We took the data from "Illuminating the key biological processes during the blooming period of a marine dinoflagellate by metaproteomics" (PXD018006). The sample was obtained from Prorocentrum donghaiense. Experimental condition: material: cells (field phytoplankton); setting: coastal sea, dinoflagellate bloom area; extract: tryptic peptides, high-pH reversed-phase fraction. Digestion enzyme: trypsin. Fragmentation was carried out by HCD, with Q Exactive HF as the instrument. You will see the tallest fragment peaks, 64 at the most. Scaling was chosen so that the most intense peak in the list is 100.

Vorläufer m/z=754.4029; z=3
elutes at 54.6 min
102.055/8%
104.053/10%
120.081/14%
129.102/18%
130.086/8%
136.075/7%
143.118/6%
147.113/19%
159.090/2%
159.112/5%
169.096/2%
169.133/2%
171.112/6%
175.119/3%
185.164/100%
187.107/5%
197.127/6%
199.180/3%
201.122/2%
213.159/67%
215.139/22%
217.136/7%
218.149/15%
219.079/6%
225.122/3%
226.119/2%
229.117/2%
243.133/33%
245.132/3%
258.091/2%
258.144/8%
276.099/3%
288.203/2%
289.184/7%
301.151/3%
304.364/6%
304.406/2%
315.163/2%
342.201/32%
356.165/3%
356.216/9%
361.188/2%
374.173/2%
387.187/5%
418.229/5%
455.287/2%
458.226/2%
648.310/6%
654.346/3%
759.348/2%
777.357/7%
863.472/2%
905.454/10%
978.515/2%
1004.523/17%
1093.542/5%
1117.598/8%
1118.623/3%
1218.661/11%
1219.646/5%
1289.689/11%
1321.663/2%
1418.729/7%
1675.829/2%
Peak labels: 147.113 y1 +K, 218.149 y2 +A, 289.184 y3 +A, 418.229 y4 +E, 648.310 y6 +TE, 777.357 y7 +E, 905.454 y8 +K, 1004.523 y9 +V, 1117.598 y10 +I, 1218.661 y11 +T, 1289.689 y12 +A, 1418.729 y13 +E, 213.159 b2 +VL, 342.201 b3 +E, 455.287 b4 +L, 129.102 y1-H2O, 130.086 y1-NH3, 201.122 y2-NH3, 759.348 y7-H2O, 185.164 a2, 143.118 internal GL-CO, 171.112 internal GL, 197.127 internal TI-H2O, 215.139 internal TI, 217.136 internal LM-CO, 219.079 internal MS, 225.122 internal LE-H2O, 243.133 internal LE, 245.132 internal LM, 258.091 internal MSG-H2O, 258.144 internal KE, 276.099 internal MSG, 356.165 internal ELM-H2O, 356.216 internal LEL, 374.173 internal ELM, 387.187 internal SGLE, 102.055 imm(E), 104.053 imm(M)
Best match: VLELMSGLEATIVKETEEAAK
Estimated probability: 99%
Chemical formula: C98H169N23O35S; Intensity explained: 84%; Protein match: Uncharacterized protein (PCOR1329_LOCUS38386, A0ABN9TEM3); Residues whose order the peaks leave open: V1-L2, M5-L8, T16-E17